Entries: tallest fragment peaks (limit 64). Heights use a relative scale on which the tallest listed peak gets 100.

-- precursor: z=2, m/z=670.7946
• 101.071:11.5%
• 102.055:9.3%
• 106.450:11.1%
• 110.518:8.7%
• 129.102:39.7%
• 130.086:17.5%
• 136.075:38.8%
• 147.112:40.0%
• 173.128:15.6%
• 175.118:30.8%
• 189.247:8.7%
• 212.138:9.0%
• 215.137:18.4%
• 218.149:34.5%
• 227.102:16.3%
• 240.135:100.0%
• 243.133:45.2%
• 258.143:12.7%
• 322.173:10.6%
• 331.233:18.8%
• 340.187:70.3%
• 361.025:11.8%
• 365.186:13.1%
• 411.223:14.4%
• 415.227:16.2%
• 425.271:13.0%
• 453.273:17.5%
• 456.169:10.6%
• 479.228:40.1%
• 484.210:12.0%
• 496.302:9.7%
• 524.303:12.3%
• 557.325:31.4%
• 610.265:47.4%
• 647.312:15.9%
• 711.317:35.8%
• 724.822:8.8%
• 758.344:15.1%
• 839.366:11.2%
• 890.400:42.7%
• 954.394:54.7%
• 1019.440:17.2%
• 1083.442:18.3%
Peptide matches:
#1 GSLEDQTMNM[+15.9949]AK - secure
Elemental formula: C52H89N15O22S2 | Theoretical neutral mass: 1339.5748 Da | Bond coverage: 9 of 11 | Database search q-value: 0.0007 | Neutral mass: 1339.575 Da
Fragment assignments:
| m/z | ion |
|---|---|
| 101.07 | immonium Q |
| 102.06 | immonium E |
| 129.10 | y1-H2O+ |
| 130.09 | y1-NH3+ |
| 147.11 | y1+ |
| 215.14 | internal LE-CO |
| 218.15 | y2+ |
| 240.14 | b3-H2O+ |
| 243.13 | internal LE |
| 258.14 | b3+ |
| 365.19 | y3+ |
| 415.23 | y4-CH4SO+ |
| 479.23 | y4+ |
| 484.21 | b5-H2O+ |
| 610.27 | y5+ |
| 647.31 | y6-CH4SO+ |
| 711.32 | y6+ |
| 839.37 | y7+ |
| 890.40 | y8-CH4SO+ |
| 954.39 | y8+ |
| 1019.44 | y9-CH4SO+ |
| 1083.44 | y9+ |

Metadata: Digestion: trypsin. Which instrument? Q Exactive HF.